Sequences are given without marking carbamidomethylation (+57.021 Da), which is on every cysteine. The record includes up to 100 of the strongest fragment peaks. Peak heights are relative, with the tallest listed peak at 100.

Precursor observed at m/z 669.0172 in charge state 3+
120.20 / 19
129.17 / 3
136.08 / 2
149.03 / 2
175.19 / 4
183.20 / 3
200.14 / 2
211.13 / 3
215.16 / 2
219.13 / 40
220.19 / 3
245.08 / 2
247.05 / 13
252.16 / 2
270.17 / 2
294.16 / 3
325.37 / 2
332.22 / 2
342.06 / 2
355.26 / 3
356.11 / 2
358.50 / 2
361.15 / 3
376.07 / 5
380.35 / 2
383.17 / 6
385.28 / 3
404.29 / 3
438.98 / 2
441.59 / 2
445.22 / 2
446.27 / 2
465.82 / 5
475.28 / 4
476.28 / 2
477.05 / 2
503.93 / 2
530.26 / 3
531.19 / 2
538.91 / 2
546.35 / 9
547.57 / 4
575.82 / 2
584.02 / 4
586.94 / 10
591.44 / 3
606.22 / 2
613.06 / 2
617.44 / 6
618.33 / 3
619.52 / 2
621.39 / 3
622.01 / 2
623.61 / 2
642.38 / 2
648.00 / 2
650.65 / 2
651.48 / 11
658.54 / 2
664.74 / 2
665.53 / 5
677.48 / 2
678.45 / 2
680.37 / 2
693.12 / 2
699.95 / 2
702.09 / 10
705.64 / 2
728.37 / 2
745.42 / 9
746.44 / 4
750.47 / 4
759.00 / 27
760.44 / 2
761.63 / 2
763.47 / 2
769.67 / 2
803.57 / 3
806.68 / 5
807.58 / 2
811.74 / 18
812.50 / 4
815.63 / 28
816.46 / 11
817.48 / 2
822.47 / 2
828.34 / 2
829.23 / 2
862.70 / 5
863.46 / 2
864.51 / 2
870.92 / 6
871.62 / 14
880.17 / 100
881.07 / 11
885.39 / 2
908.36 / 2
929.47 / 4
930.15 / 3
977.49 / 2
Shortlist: {"FVELNTEIERENGLSVR": "99%"}
Modified residues: none
Chemical formula: C86H141N25O30
Mass error: +1.1 ppm
Cleavages seen: 8 of 16
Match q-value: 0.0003
From protein: Shikimate kinase (aroK, A0A2N9ASR7)
Protein's organism: Methylorubrum extorquens
Observed mass: 2004.030 Da
Marked peaks: 880.17 [y15++]; 219.13 [a2]; 815.63 [y14++]; 759.00 [y13++]; 120.20 [immonium F]; 247.05 [b2]; 651.48 [y11++]; 702.09 [y12++]; 586.94 [y10++]; 376.07 [b3]; 175.19 [y1]; 361.15 [y3]

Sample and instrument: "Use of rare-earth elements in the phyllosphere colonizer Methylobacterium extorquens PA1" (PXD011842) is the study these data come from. Organism(s): Methylorubrum extorquens PA1. The sample: strain: PA1; material: bacterial cells. Protein cleavage by trypsin. The peptide ions were fragmented by HCD; the mass spectrometer was Orbitrap Fusion. MS2 resolution: low (0.5 m/z tolerance).